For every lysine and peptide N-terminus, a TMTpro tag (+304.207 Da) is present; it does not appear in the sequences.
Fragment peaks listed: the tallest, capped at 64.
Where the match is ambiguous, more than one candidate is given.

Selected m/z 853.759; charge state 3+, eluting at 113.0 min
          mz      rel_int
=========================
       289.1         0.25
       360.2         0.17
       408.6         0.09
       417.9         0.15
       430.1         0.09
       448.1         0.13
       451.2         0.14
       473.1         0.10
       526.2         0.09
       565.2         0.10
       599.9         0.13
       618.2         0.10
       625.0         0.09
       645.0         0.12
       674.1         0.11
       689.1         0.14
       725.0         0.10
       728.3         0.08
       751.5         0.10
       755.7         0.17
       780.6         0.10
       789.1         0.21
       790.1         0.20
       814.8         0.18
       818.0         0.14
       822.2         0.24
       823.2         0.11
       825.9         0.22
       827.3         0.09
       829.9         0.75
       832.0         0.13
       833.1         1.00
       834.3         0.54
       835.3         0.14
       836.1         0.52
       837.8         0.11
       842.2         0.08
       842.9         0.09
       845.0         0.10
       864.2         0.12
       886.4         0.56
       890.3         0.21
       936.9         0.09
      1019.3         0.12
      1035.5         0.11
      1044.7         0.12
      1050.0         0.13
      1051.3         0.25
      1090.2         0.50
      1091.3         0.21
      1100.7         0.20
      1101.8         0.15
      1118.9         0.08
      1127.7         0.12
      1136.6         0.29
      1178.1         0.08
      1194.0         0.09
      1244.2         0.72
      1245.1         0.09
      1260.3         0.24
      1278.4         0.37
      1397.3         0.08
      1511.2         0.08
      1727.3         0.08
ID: LGTGTVPSSYEINM[Oxidation]SGGDLANR
Estimated confidence: very likely, 90%
Chemical formula: C101[13C]7H176N28[15N]2O39S | Bonds covered: 9 of 21 | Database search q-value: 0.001 | Neutral mass: 2558.255 Da | Order not fixed by the main ion series: G2-V6, P7-S9, Y10-I12, N13-M14, S15-G16, G17-D18, N21-R22
Peak annotations:
mz,ion
289.1,y2
360.2,y3
473.1,y4
645.0,y6
789.1,y8
1050.0,y10
728.3,y13++
864.2,y16++
417.9,b1
833.1,b6
755.7,b12++
886.4,b14++
1100.7,b19++
834.3,b6 M+1

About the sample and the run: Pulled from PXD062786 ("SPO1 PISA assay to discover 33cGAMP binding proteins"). Species of origin: Bacillus phage SPO1. Experimental condition: material: phage-infected cell lysate; extract: soluble protein after heat treatment (PISA); multiplexed conditions: buffer control, 3′3′-cGAMP 200 µM, 3′3′-cGG 200 µM; heat gradient 48–58 °C. enzyme=trypsin. Note that the data were acquired on Orbitrap Eclipse with CID fragmentation. Fragment masses are of low resolution, good to about 0.5 m/z.